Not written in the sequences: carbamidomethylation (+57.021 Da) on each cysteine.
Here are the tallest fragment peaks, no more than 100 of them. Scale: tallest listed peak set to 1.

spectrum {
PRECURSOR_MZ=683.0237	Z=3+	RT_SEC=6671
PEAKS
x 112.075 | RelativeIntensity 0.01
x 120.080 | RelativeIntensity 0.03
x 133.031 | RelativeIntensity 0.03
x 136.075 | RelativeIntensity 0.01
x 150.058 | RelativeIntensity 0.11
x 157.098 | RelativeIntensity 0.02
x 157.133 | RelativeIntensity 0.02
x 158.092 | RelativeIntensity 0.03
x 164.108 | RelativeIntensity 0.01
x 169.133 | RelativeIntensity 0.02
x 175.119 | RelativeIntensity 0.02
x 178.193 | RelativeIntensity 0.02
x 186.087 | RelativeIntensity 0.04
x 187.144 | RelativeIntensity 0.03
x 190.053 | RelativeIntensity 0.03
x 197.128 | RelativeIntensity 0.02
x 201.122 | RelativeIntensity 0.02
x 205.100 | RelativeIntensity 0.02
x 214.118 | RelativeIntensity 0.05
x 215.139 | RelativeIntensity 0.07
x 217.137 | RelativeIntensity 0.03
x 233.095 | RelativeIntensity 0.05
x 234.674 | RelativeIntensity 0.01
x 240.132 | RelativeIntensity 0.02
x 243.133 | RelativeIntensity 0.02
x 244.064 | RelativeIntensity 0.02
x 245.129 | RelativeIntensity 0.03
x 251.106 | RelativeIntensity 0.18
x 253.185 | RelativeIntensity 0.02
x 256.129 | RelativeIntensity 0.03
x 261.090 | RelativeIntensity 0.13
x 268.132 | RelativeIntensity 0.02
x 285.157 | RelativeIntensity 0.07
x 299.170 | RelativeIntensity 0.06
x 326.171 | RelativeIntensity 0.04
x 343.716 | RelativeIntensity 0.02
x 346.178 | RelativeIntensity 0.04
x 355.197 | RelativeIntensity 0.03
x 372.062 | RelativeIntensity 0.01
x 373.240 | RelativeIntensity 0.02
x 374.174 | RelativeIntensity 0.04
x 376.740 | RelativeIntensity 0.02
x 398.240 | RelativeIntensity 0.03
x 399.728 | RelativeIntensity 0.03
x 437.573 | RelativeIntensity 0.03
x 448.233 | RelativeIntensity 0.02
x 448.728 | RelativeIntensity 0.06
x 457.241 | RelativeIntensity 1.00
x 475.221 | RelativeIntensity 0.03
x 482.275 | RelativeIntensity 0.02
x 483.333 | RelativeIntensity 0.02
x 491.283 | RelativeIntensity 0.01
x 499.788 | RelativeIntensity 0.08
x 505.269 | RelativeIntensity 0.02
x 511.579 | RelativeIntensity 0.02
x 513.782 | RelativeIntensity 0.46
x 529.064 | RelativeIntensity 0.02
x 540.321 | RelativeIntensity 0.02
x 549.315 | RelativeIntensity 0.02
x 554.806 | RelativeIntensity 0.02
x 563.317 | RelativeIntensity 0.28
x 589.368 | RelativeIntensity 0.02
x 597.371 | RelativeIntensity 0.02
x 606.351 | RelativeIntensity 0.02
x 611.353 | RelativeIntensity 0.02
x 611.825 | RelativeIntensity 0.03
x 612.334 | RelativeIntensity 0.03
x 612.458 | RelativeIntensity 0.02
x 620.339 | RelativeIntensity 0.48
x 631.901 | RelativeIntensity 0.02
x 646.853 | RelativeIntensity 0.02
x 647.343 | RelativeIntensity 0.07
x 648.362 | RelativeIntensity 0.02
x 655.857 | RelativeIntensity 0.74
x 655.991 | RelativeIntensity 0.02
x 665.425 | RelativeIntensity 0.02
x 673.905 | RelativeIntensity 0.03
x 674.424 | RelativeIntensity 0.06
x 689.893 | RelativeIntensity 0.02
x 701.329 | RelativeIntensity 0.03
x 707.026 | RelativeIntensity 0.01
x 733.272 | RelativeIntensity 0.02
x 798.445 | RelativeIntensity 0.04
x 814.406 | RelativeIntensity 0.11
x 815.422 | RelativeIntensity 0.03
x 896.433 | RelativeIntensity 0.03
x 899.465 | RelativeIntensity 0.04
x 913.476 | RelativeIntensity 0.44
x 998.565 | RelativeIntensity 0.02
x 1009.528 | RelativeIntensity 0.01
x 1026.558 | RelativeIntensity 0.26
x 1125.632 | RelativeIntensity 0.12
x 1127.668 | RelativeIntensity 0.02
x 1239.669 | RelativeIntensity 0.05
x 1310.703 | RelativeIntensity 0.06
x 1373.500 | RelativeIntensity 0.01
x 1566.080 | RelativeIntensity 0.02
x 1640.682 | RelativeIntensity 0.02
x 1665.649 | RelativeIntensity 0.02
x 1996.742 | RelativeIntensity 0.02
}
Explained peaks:
150.058  y1
251.106  y2
483.333  b4
597.371  b5
798.445  b7
399.728  b7++
913.476  b8
457.241  b8++
1026.558  b9
513.782  b9++
1125.632  b10
563.317  b10++
1239.669  b11
620.339  b11++
1310.703  b12
655.857  b12++
233.095  y2-H2O
346.178  y3-H2O
475.221  y4-H2O
448.233  b8-H2O++
448.728  b8-NH3++
1009.528  b9-NH3
505.269  b9-NH3++
554.806  b10-NH3++
611.825  b11-NH3++
646.853  b12-H2O++
647.343  b12-NH3++
998.565  a9
158.092  int(NA-CO)
186.087  int(NA)
187.144  int(LT-CO)
197.128  int(LT-H2O)
214.118  int(VN)
215.139  int(LT)
217.137  int(IM-CO)
243.133  int(EL)
245.129  int(IM)
261.090  int(ME)
285.157  int(VNA)
299.170  int(NAI)
374.174  int(IME)
398.240  int(IVNA)
Top hit: [+28.0313]-ALK[+28.0313]NNSNDIVNAIMELTM (confidence 90%)
Calculated monoisotopic mass: 2046.0489 Da
Error: +0.2 ppm
Explained intensity: 79%
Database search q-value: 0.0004
Protein match: Nascent polypeptide-associated complex subunit alpha (Naca, Q60817)
Protein positions: 198-215
Taxon: Mus musculus
Precursor neutral mass: 2046.049 Da

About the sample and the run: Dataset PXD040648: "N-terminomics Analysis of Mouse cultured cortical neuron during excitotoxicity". The sample originates from Mus musculus. Experimental condition: strain: C57BL/6; material: primary cortical neurons (embryonic, 7 days in vitro); medium: neurobasal medium with B27; extract: N-terminal peptide enrichment (TAILS); fraction: fraction 2. Protein cleavage by trypsin. Setup: LTQ Orbitrap, HCD.